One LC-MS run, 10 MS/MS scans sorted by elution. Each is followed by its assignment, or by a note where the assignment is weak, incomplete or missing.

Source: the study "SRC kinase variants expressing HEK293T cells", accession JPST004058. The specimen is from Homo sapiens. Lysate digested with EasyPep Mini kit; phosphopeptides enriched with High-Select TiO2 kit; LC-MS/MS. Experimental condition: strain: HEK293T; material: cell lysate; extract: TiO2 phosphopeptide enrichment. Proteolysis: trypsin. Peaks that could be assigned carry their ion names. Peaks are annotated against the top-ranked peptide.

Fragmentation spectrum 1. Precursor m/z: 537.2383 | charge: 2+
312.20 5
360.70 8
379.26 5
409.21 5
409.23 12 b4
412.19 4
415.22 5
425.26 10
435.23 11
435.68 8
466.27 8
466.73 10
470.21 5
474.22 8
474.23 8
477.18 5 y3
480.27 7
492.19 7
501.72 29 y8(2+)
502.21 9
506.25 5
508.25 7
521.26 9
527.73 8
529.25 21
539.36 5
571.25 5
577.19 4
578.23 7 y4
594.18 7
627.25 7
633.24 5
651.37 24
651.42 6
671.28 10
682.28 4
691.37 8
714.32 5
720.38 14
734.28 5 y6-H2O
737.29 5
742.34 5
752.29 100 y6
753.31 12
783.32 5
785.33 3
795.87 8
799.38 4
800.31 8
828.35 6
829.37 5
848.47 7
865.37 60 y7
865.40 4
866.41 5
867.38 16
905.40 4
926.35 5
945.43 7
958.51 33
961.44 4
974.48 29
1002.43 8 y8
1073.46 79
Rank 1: AHISSTSY[Phospho]K
Probability correct: 99%

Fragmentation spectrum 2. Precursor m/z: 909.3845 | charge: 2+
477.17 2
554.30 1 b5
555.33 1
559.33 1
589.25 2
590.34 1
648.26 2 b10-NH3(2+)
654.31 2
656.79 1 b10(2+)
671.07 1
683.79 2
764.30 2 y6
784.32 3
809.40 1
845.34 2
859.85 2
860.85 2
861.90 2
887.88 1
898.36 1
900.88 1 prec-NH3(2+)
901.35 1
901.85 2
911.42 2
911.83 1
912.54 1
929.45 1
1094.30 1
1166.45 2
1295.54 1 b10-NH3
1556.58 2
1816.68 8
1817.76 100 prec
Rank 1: RAPQTY[Phospho]EKEEDEDK
Probability correct: 60%
Not ruled out: anything else (prob. 40%)

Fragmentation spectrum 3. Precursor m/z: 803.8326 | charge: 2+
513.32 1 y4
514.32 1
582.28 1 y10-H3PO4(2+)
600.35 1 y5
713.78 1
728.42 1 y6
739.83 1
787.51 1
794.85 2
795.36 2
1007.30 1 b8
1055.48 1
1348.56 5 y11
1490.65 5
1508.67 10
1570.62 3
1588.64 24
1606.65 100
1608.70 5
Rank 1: EESHS[Phospho]NDQSPQIR
Probability correct: 80%
Not ruled out: EES[Phospho]HSNDQSPQIR (prob. 10%)
The fragments leave the site open.

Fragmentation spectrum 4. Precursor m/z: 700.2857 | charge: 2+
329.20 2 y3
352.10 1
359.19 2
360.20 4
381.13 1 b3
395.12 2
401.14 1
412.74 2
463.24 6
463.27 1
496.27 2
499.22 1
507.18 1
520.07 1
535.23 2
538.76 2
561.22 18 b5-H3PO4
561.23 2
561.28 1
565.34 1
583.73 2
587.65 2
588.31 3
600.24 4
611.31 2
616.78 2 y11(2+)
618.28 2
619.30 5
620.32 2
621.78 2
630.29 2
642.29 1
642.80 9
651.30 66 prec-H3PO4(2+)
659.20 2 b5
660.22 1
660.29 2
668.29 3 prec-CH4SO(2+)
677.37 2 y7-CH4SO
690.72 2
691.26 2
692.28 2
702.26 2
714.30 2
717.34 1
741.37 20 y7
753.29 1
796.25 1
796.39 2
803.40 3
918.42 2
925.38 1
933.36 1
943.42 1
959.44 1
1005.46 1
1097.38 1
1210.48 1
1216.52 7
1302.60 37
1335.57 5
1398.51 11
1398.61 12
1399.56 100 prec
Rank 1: S[Phospho]RGPT[Phospho]PPAM[Oxidation]GPR
Probability correct: 90%

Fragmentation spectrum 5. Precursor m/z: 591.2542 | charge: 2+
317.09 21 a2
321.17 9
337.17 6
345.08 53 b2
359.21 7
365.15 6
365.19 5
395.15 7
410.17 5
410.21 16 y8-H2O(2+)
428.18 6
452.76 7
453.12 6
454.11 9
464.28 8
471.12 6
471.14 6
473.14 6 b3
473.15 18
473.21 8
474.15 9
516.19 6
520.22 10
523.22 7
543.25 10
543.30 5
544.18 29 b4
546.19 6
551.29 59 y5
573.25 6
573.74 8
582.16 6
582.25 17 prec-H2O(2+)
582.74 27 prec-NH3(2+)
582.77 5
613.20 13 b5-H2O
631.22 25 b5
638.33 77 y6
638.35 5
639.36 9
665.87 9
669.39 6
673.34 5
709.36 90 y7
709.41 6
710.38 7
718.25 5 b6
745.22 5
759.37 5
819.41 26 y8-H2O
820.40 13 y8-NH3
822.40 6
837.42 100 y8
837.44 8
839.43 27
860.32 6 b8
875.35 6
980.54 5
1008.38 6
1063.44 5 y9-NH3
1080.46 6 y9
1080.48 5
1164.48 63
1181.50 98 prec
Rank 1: TY[Phospho]QASSAAFR
Probability correct: 99%

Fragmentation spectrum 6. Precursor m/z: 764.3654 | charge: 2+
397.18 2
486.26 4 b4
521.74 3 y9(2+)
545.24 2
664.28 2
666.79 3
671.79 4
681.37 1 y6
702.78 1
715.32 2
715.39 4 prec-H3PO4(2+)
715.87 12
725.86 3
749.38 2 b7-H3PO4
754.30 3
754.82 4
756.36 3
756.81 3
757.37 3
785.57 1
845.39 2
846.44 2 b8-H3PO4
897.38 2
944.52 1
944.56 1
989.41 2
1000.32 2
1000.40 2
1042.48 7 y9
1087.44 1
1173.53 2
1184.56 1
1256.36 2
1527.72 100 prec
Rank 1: VKEEPPS[Phospho]PPQSPR
Probability correct: 75%
Not ruled out: VKEEPPSPPQS[Phospho]PR (prob. 15%)
The fragments leave the site open.

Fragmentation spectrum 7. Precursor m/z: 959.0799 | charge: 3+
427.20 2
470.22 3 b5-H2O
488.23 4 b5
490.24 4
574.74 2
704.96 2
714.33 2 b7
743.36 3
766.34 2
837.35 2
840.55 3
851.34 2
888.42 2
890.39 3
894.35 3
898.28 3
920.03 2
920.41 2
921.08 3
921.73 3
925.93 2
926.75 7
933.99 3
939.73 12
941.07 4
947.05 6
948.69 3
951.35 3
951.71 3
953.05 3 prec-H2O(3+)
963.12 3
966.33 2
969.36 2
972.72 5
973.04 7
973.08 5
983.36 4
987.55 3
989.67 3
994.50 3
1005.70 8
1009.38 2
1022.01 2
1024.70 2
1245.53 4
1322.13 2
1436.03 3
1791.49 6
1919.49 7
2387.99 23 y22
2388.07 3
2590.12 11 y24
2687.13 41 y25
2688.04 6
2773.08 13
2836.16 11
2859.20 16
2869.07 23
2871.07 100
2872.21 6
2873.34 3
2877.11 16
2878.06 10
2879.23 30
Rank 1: TSPTTPEASATNS[Phospho]PC[Carbamidomethyl]TSKPAT[Phospho]PAPSEK
Probability correct: 15%
Not ruled out: TSPTTPEASATNSPC[Carbamidomethyl]TS[Phospho]KPAT[Phospho]PAPSEK (prob. 10%); TSPTTPEASATNSPC[Carbamidomethyl]TSKPAT[Phospho]PAPS[Phospho]EK (prob. 5%); TSPTTPEASATNS[Phospho]PC[Carbamidomethyl]TSKPATPAPS[Phospho]EK (prob. 5%); anything else (prob. 65%)
The fragments leave the site open.

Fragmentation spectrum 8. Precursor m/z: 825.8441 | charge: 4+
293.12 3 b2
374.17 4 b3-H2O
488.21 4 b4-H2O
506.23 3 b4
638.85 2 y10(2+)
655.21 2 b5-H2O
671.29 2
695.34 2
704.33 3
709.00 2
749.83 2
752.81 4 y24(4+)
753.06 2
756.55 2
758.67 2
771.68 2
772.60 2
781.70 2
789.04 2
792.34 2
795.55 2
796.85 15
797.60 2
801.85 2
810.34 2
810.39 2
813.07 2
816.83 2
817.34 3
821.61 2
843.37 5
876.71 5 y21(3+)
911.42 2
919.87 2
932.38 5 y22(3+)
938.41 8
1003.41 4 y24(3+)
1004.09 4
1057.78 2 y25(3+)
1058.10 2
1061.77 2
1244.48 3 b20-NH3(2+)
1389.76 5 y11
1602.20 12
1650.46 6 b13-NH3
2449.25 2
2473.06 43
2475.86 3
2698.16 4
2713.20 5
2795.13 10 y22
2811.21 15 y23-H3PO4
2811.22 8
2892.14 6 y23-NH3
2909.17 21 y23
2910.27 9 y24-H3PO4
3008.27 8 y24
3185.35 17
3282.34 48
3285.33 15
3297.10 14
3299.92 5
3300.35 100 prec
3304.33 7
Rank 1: EYVNS[Phospho]TSEES[Phospho]HDEDEIRPVQQQDLHR
Probability correct: 35%
Not ruled out: EYVNS[Phospho]TS[Phospho]EESHDEDEIRPVQQQDLHR (prob. 25%); EYVNS[Phospho]T[Phospho]SEESHDEDEIRPVQQQDLHR (prob. 15%); anything else (prob. 25%)
The fragments leave the site open.

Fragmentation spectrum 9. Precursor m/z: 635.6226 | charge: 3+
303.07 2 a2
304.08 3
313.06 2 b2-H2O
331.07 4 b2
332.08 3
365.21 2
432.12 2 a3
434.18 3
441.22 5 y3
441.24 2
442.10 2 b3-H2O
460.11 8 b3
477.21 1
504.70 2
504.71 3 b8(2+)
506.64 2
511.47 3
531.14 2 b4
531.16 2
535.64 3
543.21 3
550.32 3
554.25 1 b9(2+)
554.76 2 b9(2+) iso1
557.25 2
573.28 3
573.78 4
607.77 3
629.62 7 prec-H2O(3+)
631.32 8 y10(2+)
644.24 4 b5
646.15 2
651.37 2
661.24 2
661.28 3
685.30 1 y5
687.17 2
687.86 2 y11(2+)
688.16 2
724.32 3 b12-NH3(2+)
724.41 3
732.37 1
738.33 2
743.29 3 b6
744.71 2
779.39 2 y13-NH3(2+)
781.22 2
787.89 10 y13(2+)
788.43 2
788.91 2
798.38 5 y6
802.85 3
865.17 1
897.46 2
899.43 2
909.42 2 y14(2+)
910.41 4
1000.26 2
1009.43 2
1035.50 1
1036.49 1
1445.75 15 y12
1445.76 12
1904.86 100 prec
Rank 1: SY[Phospho]EALVQHVIEDHER
Probability correct: 99%

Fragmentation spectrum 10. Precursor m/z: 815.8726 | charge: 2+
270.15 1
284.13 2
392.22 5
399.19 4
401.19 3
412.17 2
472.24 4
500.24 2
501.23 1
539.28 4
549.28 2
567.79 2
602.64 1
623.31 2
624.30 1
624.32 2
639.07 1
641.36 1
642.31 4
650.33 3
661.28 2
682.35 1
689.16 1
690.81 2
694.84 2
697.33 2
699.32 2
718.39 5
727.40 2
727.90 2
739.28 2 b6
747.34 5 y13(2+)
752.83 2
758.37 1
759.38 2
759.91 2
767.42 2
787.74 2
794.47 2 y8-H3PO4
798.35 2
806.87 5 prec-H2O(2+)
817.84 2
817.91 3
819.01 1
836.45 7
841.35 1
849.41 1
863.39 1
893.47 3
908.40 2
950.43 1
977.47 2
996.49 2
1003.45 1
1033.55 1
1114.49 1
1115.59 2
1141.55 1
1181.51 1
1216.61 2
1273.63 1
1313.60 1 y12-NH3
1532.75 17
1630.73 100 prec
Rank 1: HYGITS[Phospho]PISLAS[Phospho]PK
Probability correct: 25%
Not ruled out: HYGIT[Phospho]SPISLAS[Phospho]PK (prob. 10%); HY[Phospho]GITSPISLAS[Phospho]PK (prob. 10%); HYGITS[Phospho]PIS[Phospho]LASPK (prob. 5%); anything else (prob. 50%)
The fragments leave the site open.